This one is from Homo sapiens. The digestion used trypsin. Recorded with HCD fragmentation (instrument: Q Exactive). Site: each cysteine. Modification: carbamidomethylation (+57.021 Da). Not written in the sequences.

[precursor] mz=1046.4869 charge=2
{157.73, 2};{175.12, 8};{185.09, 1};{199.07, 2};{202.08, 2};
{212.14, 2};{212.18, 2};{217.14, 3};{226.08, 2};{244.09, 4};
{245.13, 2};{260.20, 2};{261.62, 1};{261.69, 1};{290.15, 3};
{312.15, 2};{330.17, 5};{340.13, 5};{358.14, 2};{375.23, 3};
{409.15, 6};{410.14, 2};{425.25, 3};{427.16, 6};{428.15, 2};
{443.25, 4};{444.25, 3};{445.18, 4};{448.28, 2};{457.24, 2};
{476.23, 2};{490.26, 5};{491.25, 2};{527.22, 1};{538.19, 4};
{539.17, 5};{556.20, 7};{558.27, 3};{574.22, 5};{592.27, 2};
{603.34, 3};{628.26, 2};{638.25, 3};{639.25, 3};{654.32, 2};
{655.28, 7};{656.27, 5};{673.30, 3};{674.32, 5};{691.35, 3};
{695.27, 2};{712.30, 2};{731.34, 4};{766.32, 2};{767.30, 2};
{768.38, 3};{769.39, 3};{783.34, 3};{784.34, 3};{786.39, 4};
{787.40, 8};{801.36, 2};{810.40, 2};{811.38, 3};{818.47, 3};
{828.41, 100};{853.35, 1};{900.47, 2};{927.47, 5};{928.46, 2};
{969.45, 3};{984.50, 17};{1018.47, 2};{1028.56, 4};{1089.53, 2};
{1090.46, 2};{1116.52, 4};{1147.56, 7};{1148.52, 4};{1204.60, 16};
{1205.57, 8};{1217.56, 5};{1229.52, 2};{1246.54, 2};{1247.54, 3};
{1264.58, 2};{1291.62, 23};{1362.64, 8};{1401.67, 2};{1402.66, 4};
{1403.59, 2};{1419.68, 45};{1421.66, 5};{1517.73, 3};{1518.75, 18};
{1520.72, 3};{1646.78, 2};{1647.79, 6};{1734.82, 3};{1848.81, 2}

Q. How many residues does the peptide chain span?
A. The peptide has 20 residues.

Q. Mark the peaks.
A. 175.12 y1 +R, 290.15 y2 +D, 476.23 y3 +W, 674.32 y5 +PT, 731.34 y6 +G, 828.41 y7 +P, 927.47 y8 +V, 984.50 y9 +G, 1147.56 y10 +Y, 1204.60 y11 +G, 1291.62 y12 +S, 1362.64 y13 +A, 1419.68 y14 +G, 1518.75 y15 +V, 1647.79 y16 +E, 1734.82 y17 +S, 244.09 b2 +EN, 358.14 b3 +N, 445.18 b4 +S, 574.22 b5 +E, 810.40 y7-H2O, 811.38 y7-NH3, 673.30 y13-NH3^2, 1401.67 y14-H2O, 1402.66 y14-NH3, 226.08 b2-H2O, 340.13 b3-H2O, 427.16 b4-H2O, 556.20 b5-H2O, 655.28 b6-H2O, 712.30 b7-H2O, 783.34 b8-H2O, 1090.46 b11-H2O, 1246.54 b13-H2O, 1247.54 b13-NH3, 202.08 int NS

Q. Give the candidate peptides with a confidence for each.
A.
  ENNSEVGASGYGVPGPTWDR (0.99)

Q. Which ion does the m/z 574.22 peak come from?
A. m/z 574.22 = b5; the first 5 residues (ENNSE), charge 1+.

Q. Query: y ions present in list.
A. y1, y2, y3, y5, y6, y7, y8, y9, y10, y11, y12, y13, y14, y15, y16 and y17.